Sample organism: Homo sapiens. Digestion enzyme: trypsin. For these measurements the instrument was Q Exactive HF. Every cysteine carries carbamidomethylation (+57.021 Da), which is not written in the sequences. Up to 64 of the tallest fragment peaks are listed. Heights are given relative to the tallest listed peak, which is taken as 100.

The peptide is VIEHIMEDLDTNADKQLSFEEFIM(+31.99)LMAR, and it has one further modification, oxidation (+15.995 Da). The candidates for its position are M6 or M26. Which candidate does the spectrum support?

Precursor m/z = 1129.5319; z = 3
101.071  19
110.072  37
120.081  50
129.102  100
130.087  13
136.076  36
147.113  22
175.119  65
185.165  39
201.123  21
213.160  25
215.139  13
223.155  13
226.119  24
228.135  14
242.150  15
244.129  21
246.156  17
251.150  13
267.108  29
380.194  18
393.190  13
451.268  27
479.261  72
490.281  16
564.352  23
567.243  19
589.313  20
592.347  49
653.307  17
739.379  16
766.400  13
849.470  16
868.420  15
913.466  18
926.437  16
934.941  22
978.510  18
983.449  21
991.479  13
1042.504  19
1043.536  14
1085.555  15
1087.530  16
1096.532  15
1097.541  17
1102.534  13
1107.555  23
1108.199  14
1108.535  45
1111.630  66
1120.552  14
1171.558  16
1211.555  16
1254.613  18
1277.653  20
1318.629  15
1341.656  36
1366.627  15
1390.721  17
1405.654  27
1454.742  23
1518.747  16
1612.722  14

The modification is assigned to M6: VIEHIM(+15.99)EDLDTNADKQLSFEEFIM(+31.99)LMAR. Supporting ion data: b16(2+) at 934.941, b19(2+) at 1108.535 and y11 at 1405.654. Fit: M6, not M26.

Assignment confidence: 85%
Also possible: VIEHIM(+15.99)EDLDTNADKQLSFEEFIMLM(+31.99)AR (5%)
Assigned peaks for the first candidate: immonium Q = 101.071; immonium H = 110.072; immonium F = 120.081; y1 = 175.119; a2 = 185.165; int. LS = 201.123; b2 = 213.160; int. HI-CO = 223.155; int. QL = 242.150; int. DK = 244.129; y2 = 246.156; int. HI = 251.150; int. EH = 267.108; int. IEH = 380.194; a4 = 451.268; b4 = 479.261; y4 = 490.281; a5 = 564.352; b5 = 592.347; y5 = 653.307; b6 = 739.379; y6 = 766.400; b7 = 868.420; y7 = 913.466; b16-NH3(2+) = 926.437; b16(2+) = 934.941; b8 = 983.449; b17(2+) = 991.479; y8 = 1042.504; b9 = 1096.532; b9 iso1 = 1097.541; prec-CH4SO(3+) = 1108.199; b19(2+) = 1108.535; y9 = 1171.558; b10 = 1211.555; y10 = 1318.629; y11 = 1405.654; y12 = 1518.747; b14 = 1612.722